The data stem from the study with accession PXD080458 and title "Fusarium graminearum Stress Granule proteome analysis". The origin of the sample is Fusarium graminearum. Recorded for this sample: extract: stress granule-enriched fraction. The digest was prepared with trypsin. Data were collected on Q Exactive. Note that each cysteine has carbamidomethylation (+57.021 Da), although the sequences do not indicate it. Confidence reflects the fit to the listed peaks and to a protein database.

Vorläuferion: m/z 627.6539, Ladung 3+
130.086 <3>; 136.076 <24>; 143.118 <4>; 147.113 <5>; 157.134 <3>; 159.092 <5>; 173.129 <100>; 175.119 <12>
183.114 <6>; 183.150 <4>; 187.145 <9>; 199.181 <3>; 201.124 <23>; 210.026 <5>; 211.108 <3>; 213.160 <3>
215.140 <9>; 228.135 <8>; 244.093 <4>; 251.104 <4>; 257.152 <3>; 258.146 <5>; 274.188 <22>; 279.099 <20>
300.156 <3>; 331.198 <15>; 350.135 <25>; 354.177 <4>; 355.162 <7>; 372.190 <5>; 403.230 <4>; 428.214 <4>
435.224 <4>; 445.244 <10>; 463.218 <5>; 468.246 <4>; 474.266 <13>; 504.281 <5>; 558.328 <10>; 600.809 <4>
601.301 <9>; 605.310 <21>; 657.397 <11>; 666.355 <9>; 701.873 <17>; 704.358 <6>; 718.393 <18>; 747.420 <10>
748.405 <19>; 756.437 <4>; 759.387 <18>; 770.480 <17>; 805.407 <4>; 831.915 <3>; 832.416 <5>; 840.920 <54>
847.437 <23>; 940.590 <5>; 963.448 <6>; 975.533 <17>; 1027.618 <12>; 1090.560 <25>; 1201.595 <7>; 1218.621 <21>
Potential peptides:
  TVYDALQDKEIMAEVR (prob. 99%)
Modified residues: none | Monoisotopic mass: 1879.9350 Da | Precursor mass error: +2.6 ppm | Bond coverage: 14 of 15 | Protein: Mannitol-1-phosphate 5-dehydrogenase (FUG_LOCUS18584, A0A2H3GMK9) | Location: 238-253 | Taxon: Gibberella zeae | Neutral mass: 1879.940 Da | Order taken from the database: T1-V2
Fragment annotation:
130.086 <3> = none; 136.076 <24> = Y immonium; 143.118 <4> = none; 147.113 <5> = none; 157.134 <3> = none; 159.092 <5> = none; 173.129 <100> = a2; 175.119 <12> = y1
183.114 <6> = b2-H2O; 183.150 <4> = none; 187.145 <9> = none; 199.181 <3> = none; 201.124 <23> = b2; 210.026 <5> = none; 211.108 <3> = none; 213.160 <3> = none
215.140 <9> = none; 228.135 <8> = none; 244.093 <4> = internal-QD; 251.104 <4> = internal-YD-CO; 257.152 <3> = none; 258.146 <5> = internal-KE; 274.188 <22> = y2; 279.099 <20> = internal-YD
300.156 <3> = internal-DAL; 331.198 <15> = none; 350.135 <25> = internal-YDA; 354.177 <4> = none; 355.162 <7> = none; 372.190 <5> = internal-QDK; 403.230 <4> = y3; 428.214 <4> = internal-DALQ
435.224 <4> = none; 445.244 <10> = none; 463.218 <5> = internal-YDAL; 468.246 <4> = none; 474.266 <13> = y4; 504.281 <5> = none; 558.328 <10> = none; 600.809 <4> = y10-H2O^2
601.301 <9> = y10-NH3^2; 605.310 <21> = y5; 657.397 <11> = none; 666.355 <9> = y11^2; 701.873 <17> = y12^2; 704.358 <6> = none; 718.393 <18> = y6; 747.420 <10> = none
748.405 <19> = none; 756.437 <4> = none; 759.387 <18> = y13^2; 770.480 <17> = none; 805.407 <4> = none; 831.915 <3> = y14-H2O^2; 832.416 <5> = y14-H2O^2 M+1; 840.920 <54> = y14^2
847.437 <23> = y7; 940.590 <5> = none; 963.448 <6> = none; 975.533 <17> = y8; 1027.618 <12> = none; 1090.560 <25> = y9; 1201.595 <7> = y10-NH3; 1218.621 <21> = y10